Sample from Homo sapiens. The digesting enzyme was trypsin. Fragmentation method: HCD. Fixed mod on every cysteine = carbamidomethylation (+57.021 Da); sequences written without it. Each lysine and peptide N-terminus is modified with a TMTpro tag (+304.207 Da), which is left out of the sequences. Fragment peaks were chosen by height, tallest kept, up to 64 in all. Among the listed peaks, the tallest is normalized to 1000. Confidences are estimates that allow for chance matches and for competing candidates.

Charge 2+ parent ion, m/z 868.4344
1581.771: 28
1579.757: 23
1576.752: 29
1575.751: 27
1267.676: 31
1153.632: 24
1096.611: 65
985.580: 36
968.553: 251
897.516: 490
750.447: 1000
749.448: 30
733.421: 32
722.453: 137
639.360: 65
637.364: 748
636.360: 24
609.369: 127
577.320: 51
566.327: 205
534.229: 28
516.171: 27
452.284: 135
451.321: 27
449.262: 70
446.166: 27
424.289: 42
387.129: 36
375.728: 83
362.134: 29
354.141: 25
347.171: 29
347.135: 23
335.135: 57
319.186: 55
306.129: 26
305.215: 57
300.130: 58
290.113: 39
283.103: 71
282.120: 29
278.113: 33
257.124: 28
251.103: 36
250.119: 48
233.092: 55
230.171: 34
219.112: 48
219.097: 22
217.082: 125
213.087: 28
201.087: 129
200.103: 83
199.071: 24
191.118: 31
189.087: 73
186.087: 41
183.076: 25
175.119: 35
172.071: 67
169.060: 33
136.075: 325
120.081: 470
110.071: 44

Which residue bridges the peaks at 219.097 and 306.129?
Difference 87.032, in line with serine (S) (residue mass 87.032).

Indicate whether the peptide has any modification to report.
Nope.

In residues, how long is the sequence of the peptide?
Residues: 13.

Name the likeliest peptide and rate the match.
FNALFAQGNYSEA
Assignment confidence: 99%

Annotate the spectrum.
{"219.097": "y2", "306.129": "y3", "452.284": "b1", "566.327": "b2", "637.364": "b3", "750.447": "b4", "897.516": "b5", "968.553": "b6", "1096.611": "b7", "1153.632": "b8", "1267.676": "b9", "201.087": "y2-H2O", "733.421": "b4-NH3", "424.289": "a1", "609.369": "a3", "722.453": "a4", "172.071": "int(GN)", "186.087": "int(NA)", "189.087": "int(SE-CO)", "191.118": "int(FA-CO)", "199.071": "int(SE-H2O)", "200.103": "int(AQ)", "217.082": "int(SE)", "219.112": "int(FA)", "233.092": "int(YS-H2O)", "250.119": "int(NY-CO)", "251.103": "int(YS)", "257.124": "int(AQG)", "278.113": "int(NY)", "300.130": "int(QGN)", "335.135": "int(GNY)", "347.171": "int(FAQ)", "120.081": "imm F", "136.075": "imm Y", "305.215": "intact tag"}

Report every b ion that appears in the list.
b1, b2, b3, b4, b5, b6, b7, b8 and b9.

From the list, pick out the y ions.
y2 and y3.

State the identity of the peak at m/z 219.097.
m/z 219.097 is assigned as y2, that is, the last 2 residues (EA), charge 1+.